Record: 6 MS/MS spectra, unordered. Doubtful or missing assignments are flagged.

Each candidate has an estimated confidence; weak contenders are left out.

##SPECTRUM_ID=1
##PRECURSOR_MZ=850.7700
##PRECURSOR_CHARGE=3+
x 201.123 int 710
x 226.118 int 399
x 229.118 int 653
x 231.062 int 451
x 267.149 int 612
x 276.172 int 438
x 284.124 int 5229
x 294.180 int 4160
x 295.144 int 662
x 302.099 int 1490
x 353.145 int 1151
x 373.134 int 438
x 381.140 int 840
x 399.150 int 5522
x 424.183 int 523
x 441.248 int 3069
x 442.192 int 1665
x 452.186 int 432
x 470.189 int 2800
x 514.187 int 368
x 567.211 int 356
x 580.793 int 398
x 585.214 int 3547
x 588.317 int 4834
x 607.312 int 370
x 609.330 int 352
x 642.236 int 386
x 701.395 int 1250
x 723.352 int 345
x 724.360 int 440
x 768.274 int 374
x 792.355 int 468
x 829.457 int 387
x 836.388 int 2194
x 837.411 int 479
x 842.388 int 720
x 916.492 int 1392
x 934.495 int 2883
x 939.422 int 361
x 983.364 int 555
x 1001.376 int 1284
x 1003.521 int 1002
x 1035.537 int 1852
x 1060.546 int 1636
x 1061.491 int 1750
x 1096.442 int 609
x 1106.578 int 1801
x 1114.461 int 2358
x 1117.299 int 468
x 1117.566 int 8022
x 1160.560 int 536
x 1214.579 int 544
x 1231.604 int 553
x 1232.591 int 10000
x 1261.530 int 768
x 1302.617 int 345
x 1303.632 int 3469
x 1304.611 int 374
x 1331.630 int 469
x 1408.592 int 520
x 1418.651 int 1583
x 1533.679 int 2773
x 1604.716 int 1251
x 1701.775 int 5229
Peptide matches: {"DIIQHGGDPQVGNLATPINASAFSK": 0.90}
Precursor error: +0.3 ppm
Share of listed intensity explained: 18%
Measured neutral mass: 2549.288 Da
Fragment annotation: 201.123: a2; 229.118: b2; 580.793: b11++; 607.312: b5; 724.360: y7; 836.388: b8; 916.492: y9-H2O; 934.495: y9; 1035.537: y10; 1061.491: b10; 1106.578: y11; 1160.560: b11; 1303.632: a13; 1331.630: b13

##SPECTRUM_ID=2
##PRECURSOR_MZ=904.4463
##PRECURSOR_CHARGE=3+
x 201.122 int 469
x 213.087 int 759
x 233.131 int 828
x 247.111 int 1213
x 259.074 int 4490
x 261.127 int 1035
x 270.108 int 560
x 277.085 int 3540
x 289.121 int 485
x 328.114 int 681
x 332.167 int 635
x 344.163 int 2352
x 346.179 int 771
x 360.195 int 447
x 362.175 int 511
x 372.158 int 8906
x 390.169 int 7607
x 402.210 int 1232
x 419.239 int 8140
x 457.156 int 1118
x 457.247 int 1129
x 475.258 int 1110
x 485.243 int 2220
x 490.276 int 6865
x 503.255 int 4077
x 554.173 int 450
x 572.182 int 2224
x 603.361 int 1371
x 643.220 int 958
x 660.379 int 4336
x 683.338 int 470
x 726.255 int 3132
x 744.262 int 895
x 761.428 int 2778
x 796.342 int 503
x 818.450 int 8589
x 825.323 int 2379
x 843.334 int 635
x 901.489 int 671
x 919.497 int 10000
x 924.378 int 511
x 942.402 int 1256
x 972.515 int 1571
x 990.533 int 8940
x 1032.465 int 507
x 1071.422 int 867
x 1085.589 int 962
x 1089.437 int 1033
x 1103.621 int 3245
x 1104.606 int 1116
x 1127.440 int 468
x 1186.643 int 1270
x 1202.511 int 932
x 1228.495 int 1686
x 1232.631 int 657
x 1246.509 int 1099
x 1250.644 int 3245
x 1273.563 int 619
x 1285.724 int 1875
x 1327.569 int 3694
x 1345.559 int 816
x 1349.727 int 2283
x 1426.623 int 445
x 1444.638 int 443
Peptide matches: no confident match
Measured neutral mass: 2710.317 Da

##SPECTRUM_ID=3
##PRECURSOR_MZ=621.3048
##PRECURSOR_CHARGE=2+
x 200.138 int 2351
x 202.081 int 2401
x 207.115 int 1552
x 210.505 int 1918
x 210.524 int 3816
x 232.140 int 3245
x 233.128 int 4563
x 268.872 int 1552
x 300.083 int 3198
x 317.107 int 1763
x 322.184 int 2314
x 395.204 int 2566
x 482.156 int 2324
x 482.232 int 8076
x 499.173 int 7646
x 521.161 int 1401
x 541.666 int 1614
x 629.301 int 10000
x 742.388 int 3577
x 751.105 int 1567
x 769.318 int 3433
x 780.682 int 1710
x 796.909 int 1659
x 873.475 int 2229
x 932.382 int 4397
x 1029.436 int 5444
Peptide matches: no confident match
Measured neutral mass: 1240.595 Da

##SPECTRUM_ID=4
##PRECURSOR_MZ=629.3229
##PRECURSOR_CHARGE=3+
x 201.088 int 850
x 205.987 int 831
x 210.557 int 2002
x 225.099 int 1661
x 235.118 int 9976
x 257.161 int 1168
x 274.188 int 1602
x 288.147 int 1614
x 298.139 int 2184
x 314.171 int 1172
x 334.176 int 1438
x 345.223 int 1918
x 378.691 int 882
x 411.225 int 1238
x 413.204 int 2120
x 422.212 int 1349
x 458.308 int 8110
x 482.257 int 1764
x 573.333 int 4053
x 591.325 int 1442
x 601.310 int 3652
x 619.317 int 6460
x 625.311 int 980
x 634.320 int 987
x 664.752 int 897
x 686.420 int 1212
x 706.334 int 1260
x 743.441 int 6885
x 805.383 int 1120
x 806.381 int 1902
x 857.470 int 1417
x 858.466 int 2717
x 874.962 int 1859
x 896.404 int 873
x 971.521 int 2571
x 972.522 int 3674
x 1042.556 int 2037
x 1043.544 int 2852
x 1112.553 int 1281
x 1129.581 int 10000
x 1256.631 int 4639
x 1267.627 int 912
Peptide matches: not identified
Measured neutral mass: 1884.947 Da

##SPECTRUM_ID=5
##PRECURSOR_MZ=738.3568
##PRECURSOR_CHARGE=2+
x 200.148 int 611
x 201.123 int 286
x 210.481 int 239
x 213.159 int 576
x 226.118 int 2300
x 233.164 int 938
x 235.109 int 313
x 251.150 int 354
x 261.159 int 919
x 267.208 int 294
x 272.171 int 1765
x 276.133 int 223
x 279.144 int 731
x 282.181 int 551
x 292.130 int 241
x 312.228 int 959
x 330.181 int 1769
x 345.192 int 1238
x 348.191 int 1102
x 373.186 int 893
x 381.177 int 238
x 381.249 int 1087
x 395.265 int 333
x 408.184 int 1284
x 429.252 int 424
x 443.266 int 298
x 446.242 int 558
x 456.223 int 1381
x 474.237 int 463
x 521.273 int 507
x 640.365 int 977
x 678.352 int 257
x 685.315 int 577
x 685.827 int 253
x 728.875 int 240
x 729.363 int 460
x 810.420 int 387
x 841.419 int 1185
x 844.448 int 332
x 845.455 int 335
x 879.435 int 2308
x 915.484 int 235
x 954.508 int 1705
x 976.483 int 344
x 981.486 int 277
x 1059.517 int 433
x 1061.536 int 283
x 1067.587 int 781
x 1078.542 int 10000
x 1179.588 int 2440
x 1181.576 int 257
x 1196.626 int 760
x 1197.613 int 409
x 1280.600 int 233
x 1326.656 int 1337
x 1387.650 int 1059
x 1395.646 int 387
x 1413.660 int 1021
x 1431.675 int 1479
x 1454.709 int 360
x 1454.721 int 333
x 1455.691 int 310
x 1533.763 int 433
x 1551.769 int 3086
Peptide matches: no peptide assigned
Measured neutral mass: 1474.699 Da

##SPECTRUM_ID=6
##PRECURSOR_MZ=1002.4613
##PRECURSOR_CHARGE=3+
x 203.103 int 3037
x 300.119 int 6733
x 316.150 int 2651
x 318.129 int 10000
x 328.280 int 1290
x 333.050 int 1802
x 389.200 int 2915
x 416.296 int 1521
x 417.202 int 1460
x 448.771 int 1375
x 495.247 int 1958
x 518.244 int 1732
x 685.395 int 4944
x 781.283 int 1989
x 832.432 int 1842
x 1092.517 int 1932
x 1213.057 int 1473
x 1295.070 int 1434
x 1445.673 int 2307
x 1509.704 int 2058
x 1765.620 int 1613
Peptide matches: {"TTDVTGTISAFTADDGSSAEM[+15.9949]VM[+15.9949]PGDRIK": 0.90}
Precursor error: -0.7 ppm
Share of listed intensity explained: 72%
Measured neutral mass: 3004.362 Da
Fragment annotation: 203.103: b2; 300.119: b3-H2O; 316.150: int. TDV; 318.129: b3; 389.200: a4; 416.296: y3; 417.202: b4; 518.244: b5; 685.395: y6; 832.432: y7; 1295.070: y25++; 1509.704: y14

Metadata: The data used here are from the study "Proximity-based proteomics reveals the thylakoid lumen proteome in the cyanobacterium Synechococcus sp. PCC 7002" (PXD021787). Species in the dataset: Synechococcus sp. and Picosynechococcus sp. PCC 7002. APEX2 proximity labelling was used to map the thylakoid lumen proteome of the cyanobacterium Synechococcus sp. PCC 7002. Biotinylated proteins from cells expressing lumen-targeted PsbU-APEX2 were compared with those from cells expressing cytoplasmic GFP-APEX2 (two independent samples each) by label-free proteomics. Proteins were cut into peptides with trypsin. Acquisition instrument: Q Exactive HF-X. Peaks come from MaxQuant's processed lists, in which most multiply charged fragments are given as 1+.